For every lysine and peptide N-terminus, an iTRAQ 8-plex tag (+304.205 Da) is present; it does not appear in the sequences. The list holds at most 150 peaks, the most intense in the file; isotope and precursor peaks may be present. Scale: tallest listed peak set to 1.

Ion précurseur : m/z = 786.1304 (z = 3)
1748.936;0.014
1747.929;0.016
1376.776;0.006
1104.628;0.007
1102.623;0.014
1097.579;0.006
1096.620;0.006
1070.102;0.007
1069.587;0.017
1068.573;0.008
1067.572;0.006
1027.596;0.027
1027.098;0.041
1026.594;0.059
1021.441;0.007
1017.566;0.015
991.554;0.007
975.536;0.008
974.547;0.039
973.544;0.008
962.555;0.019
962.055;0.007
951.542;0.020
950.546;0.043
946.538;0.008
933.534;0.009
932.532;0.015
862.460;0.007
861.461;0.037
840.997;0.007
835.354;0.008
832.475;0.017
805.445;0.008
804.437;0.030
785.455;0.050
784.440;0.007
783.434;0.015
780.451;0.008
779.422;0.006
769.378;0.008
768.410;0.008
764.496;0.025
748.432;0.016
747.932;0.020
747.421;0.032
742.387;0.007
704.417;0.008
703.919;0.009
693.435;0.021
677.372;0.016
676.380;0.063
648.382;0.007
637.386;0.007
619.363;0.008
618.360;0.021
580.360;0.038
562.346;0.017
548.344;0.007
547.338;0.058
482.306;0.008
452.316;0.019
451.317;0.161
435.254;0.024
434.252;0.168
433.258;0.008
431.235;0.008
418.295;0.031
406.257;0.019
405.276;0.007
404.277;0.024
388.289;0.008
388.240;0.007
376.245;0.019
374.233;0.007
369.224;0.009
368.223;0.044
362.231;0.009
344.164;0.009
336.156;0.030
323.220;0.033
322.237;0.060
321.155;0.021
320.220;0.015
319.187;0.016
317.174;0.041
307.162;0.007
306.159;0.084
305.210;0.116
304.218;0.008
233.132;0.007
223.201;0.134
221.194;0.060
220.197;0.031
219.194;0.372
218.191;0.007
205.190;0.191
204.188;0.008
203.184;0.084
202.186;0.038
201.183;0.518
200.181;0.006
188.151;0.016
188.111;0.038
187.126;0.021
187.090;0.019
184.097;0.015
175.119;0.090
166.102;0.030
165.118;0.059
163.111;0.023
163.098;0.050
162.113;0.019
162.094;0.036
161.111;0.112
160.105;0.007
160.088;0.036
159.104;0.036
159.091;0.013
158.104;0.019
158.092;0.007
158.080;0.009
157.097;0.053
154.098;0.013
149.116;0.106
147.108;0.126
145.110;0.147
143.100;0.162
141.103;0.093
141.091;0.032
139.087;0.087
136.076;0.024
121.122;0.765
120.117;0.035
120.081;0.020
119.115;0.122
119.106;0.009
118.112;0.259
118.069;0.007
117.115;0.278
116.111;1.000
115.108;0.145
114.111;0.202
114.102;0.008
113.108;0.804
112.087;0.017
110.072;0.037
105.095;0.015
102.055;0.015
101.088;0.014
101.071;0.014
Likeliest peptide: ELEAGGLKGEALEK
Certainty: 0.99
Runners-up: nothing close
Precursor error: -3.6 ppm
Cleavages seen: 12 of 13
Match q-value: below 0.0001
Order taken from the database: G9-E10
Fragment ions:
102.055  imm. E
113.108  reporter ion
114.102  reporter ion
114.111  reporter ion
115.108  reporter ion
116.111  reporter ion
117.115  reporter ion
118.112  reporter ion
119.106  reporter ion
119.115  reporter ion
120.117  reporter ion
121.122  reporter ion
305.210  cleaved tag
374.233  y4-NH3(2+)
406.257  a1
434.252  b1
435.254  b1+i
451.317  y1
452.316  y1+i
547.338  b2
548.344  b2+i
562.346  y2-H2O
580.360  y2
648.382  a3
676.380  b3
693.435  y3
703.919  b8(2+)
704.417  b8(2+)+i
747.421  b4
764.496  y4
780.451  p-NH3(3+)
804.437  b5
805.445  b5+i
832.475  b11(2+)
840.997  y11(2+)
861.461  b6
862.460  b6+i
932.532  y6-H2O
933.534  y6-H2O+i
950.546  y6
951.542  y6+i
962.055  y13(2+)
974.547  b7

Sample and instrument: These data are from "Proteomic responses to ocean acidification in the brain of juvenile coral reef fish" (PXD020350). This sample is of Acanthochromis polyacanthus origin. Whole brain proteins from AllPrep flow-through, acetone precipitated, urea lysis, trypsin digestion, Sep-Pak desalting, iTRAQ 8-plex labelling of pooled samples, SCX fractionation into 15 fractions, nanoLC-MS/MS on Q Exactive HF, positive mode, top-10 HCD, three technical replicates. Conditions of this sample: material: whole brain; time: juvenile, 5 weeks old; extract: protein, tryptic peptides, SCX fractionated; mixed channels: control and elevated CO2 (short-term, long-term, inter-generational) for sensitive and tolerant parental phenotypes. Digest: trypsin. Acquisition instrument: Q Exactive HF.